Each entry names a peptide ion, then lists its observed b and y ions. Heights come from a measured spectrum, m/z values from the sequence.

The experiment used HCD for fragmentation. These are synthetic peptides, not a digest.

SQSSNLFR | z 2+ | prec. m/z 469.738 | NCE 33
[723.378, 100] y6+;
[216.098, 21] b2+;
[636.346, 21] y5+;
[175.119, 16] y1+;
[322.187, 8] y2+;
[549.314, 8] y4+;
[435.271, 6] y3+;
[303.130, 2] b3+

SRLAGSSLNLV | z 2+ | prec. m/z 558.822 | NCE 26
[886.474, 100] b9+;
[500.283, 34] b10++;
[443.741, 32] b9++;
[772.431, 31] b8+;
[659.347, 21] b7+;
[231.170, 17] y2+;
[999.558, 10] b10+;
[572.315, 8] b6+;
[428.262, 6] b4+;
[386.719, 5] b8++;
[118.086, 4] y1+;
[485.283, 3] b5+;
[345.213, 3] y3+;
[330.177, 2] b7++;
[357.224, 2] b3+;
[244.140, 1] b2+;
[458.297, 1] y4+;
[632.361, 1] y6+;
[545.329, 1] y5+

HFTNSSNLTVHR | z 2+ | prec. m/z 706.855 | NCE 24
[1128.576, 100] y10+;
[285.135, 83] b2+;
[638.326, 37] y11++;
[1275.644, 18] y11+;
[312.178, 11] y2+;
[1027.528, 11] y9+;
[175.119, 10] y1+;
[826.453, 9] y7+;
[512.294, 8] y4+;
[500.225, 7] b4+;
[674.289, 7] b6+;
[1238.591, 7] b11+

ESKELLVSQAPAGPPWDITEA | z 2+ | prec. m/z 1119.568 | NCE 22
[1153.552, 100] y11+;
[1085.584, 84] b10+;
[799.456, 71] b7+;
[1439.680, 47] y14+;
[959.999, 33] b18++;
[928.441, 32] y8+;
[1075.044, 32] b20++;
[1224.589, 29] y12+;
[985.463, 25] y9+;
[1014.547, 22] b9+;
[1010.523, 22] b19++;
[1310.695, 18] b13+;
[700.388, 16] b6+;
[1253.674, 16] b12+;
[903.457, 11] b17++;
[587.304, 10] b5+;
[886.488, 8] b8+;
[1538.749, 7] y15+;
[1352.648, 6] y13+;
[320.145, 6] y3+;
[831.388, 4] y7+;
[474.219, 4] b4+;
[1011.531, 4] y19++;
[433.229, 3] y4+;
[845.944, 3] b16++;
[548.256, 2] y5+;
[1182.636, 2] b11+;
[1407.748, 2] b14+;
[1056.500, 2] y10+;
[1651.833, 1] y16+;
[345.177, 1] b3+;
[1690.880, 1] b16+;
[219.098, 1] y2+

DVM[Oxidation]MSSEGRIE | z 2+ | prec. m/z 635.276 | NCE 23
[528.228, 100] y9++;
[362.138, 83] b3+;
[777.374, 75] y7+;
[908.414, 70] y8+;
[690.342, 44] y6+;
[1055.450, 25] y9+;
[474.267, 22] y4+;
[215.103, 19] b2+;
[505.208, 16] b9++;
[148.060, 16] y1+;
[493.179, 13] b4+;
[580.211, 13] b5+;
[261.145, 11] y2+;
[1009.408, 9] b9+;
[561.750, 9] b10++;
[577.763, 8] y10++;
[1122.492, 6] b10+;
[417.246, 4] y3+;
[454.711, 4] y8++;
[667.243, 1] b6+

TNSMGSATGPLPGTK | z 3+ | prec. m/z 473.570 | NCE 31
[216.098, 100] b2+;
[402.235, 94] y4+;
[147.113, 42] y1+;
[303.130, 35] b3+;
[669.393, 32] y7+;
[612.372, 31] y6+;
[306.689, 30] y6++;
[201.621, 27] y4++;
[578.224, 20] b6+;
[649.261, 13] b7+;
[770.441, 12] y8+;
[807.330, 11] b9+;
[491.192, 10] b5+;
[248.160, 9] y2+;
[434.170, 8] b4+;
[335.200, 7] y7++

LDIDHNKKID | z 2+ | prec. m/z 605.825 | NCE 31
[482.764, 100] b8++;
[539.306, 93] b9++;
[229.118, 47] b2+;
[549.283, 46] y9++;
[491.769, 43] y8++;
[754.421, 38] y6+;
[247.129, 38] y2+;
[964.521, 35] b8+;
[836.426, 34] b7+;
[375.224, 21] y3+;
[869.448, 19] y7+;
[435.227, 16] y7++;
[134.045, 15] y1+

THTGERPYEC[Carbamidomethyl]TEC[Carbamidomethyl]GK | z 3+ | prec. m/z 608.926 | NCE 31
[793.832, 100] y13++;
[239.114, 67] b2+;
[743.308, 31] y12++;
[364.165, 14] y3+;
[204.134, 10] y2+;
[340.162, 7] b3+;
[147.113, 5] y1+;
[594.255, 5] y5+;
[754.286, 4] y6+;
[1143.445, 3] y9+;
[650.276, 3] y10++;
[493.208, 3] y4+;
[731.307, 2] b12++;
[572.226, 2] y9++;
[616.262, 2] b10++;
[883.328, 1] y7+;
[862.362, 1] y14++;
[714.798, 1] y11++;
[536.246, 1] b9++;
[666.786, 1] b11++;
[839.833, 1] b14++;
[341.667, 1] b6++;
[526.226, 1] b5+;
[682.327, 1] b6+;
[811.322, 1] b13++;
[1461.606, 1] b12+;
[1046.392, 1] y8+;
[377.647, 1] y6++;
[471.725, 1] b8++;
[1071.485, 1] b9+